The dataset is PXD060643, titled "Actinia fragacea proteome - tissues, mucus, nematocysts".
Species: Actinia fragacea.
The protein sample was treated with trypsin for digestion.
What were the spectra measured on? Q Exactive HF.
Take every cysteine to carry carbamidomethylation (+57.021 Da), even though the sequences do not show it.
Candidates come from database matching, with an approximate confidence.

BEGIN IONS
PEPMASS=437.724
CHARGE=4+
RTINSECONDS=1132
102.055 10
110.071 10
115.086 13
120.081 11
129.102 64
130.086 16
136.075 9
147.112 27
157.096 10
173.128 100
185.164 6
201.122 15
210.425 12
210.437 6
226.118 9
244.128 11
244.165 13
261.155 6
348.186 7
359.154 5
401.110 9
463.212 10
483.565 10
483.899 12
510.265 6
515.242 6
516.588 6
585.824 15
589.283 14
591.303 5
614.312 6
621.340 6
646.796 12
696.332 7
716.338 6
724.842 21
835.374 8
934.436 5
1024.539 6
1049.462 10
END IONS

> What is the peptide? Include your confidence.
SLVGVDKDVEDKDSNK
Assignment confidence: 99%
Lower-ranked matches: none in contention

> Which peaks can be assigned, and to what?
y1 +K 147.112
y2 +N 261.155
y3 +S 348.186
y4 +D 463.212
y5 +K 591.303
y7 +ED 835.374
y8 +V 934.436
y9 +D 1049.462
y10^2 +K 589.283
y11^2 +D 646.796
y12^2 +V 696.332
y13^2 +G 724.842
y13^3 483.565
y14^3 +V 516.588
b2 +SL 201.122
y1-H2O 129.102
y1-NH3 130.086
y2-NH3 244.128
y13-NH3^2 716.338
a2 173.128
internal-VG 157.096
internal-DKD 359.154
imm. E 102.055
y13^3 13C 483.899

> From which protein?
Reticulocalbin-3 (LOC116294961, A0A6P8HQ76, Actinia tenebrosa), residues 106 to 121.